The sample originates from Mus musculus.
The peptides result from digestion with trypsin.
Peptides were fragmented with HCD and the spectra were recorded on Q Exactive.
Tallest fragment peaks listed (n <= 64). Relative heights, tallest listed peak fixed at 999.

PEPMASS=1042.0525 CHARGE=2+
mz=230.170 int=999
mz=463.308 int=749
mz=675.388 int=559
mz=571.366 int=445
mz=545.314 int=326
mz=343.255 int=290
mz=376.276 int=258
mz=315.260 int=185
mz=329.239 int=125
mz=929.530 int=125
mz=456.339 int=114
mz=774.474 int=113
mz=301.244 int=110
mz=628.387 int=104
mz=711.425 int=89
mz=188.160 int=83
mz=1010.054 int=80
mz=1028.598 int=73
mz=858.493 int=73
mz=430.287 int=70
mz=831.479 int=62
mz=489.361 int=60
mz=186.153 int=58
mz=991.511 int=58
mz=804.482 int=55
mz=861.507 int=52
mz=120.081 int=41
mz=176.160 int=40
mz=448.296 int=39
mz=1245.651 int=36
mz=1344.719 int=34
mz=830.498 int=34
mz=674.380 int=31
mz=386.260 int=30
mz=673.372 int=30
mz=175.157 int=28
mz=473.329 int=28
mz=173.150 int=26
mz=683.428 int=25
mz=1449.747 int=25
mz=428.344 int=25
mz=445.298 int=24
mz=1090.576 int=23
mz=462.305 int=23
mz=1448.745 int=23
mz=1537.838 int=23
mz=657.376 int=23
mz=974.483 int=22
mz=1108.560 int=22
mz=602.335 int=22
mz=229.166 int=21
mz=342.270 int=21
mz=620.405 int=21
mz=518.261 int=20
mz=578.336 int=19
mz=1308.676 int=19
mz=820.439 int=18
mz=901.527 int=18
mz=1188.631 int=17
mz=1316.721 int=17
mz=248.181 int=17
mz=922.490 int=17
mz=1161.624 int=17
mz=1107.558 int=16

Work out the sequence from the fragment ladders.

Converting the precursor at m/z 1042.0525 (2+) to neutral mass gives 2082.090 Da.

Reading from the C-terminal end, the y series starts at water plus a proton (19.018):
y1 376.276: +357.258 = K(+229.16)
y2 463.308: +87.032 = S
y3 578.336: +115.028 = D
y4 675.388: +97.052 = P
y 831.479: +156.091 = a gap consistent with R, or G + V
y 991.511: +160.032 = C(+57.02)
y 1090.576: +99.065 = V
y 1161.624: +71.048 = A
y 1308.676: +147.052 = F
Whole peptide (MH+) minus the last y ion: 774.42 = a gap of unknown composition

b series (read from the N-terminus; start 1.007, a proton):
b1 343.255: +342.248 = L/I with the terminal +229.16
b2 456.339: +113.084 = L/I
b3 571.366: +115.027 = D
b4 628.387: +57.021 = G
b6 922.490: +294.103 = a gap consistent with F + M(+15.99), or M + Y

b 628.387 plus y 1308.676 differs from the neutral mass plus two protons by 147.04 = M(+15.99)

These singly charged ions give only part of the sequence: (+229.16)-LLDGM(+15.99)FAVC(+57.02){156.091}PDSK(+229.16). Any L could be I.

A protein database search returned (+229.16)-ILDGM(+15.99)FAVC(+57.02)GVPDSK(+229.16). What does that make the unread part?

- GV: calculated 156.090, observed 156.091
Calculated mass 2082.090 Da; observed 2082.090 Da.

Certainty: 99%
Marked peaks: 376.28 (y1) | 463.31 (y2) | 578.34 (y3) | 675.39 (y4) | 831.48 (y6) | 991.51 (y7) | 1090.58 (y8) | 1161.62 (y9) | 1308.68 (y10) | 343.26 (b1) | 456.34 (b2) | 571.37 (b3) | 628.39 (b4) | 922.49 (b6) | 445.30 (y2-H2O) | 657.38 (y4-H2O) | 974.48 (y7-NH3) | 1448.75 (y12-CH4SO) | 711.43 (b5-CH4SO) | 858.49 (b6-CH4SO) | 929.53 (b7-CH4SO) | 1028.60 (b8-CH4SO) | 1188.63 (b9-CH4SO) | 1245.65 (b10-CH4SO) | 1344.72 (b11-CH4SO) | 315.26 (a1) | 428.34 (a2) | 1010.05 (p-CH4SO++) | 120.08 (Imm-F) | 230.17 (intact tag) | 1449.75 (y12-CH4SO 13C)